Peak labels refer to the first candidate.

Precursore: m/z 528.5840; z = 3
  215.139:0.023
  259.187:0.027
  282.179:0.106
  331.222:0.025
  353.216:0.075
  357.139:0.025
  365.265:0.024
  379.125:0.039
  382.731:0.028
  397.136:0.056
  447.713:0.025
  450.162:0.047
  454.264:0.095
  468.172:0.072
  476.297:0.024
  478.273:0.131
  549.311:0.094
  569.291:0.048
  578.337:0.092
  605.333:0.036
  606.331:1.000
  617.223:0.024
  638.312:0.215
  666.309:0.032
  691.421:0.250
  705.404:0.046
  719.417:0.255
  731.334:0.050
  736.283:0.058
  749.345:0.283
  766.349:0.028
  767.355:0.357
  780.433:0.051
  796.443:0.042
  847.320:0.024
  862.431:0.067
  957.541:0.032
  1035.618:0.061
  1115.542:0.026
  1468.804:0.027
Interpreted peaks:
y2 +MK[Label:2H(4)]: 282.179
y3 +A: 353.216
y4 +T: 454.264
y5 +D: 569.291
y6 +S[Phospho]: 736.283
b4: 478.273
b5 +A: 549.311
b6 +G: 606.331
b7 +L: 719.417
y6-H3PO4: 638.312
y7-H3PO4: 767.355
y7-H2O: 847.320
b2-NH3: 259.187
a6: 578.337
a7: 691.421
Peptide candidates:
1) LR[Label:13C(6)]SDAGLES[Phospho]DTAMK[Label:2H(4)] (prob. 0.99)
Modifications: a heavy SILAC label on R2, phosphorylation on S9 and a SILAC label on K14 | Formula: C54[13C]6H101[2H]4N18O27PS | Precursor error: -0.3 ppm | Matched intensity: 70% | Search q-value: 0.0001 | Protein match: Nucleolar RNA helicase 2 (DDX21, Q9NR30) | Protein's organism: Homo sapiens | Observed mass: 1582.730 Da | Order not shown by the fragments: L1-D4, M13-K14

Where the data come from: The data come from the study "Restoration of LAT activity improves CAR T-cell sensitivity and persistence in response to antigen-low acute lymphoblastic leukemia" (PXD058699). Species: Homo sapiens. Enzymatic digestion was performed using trypsin. Instrument: Q Exactive HF-X. Peaks come from MaxQuant's processed lists, in which most multiply charged fragments are given as 1+.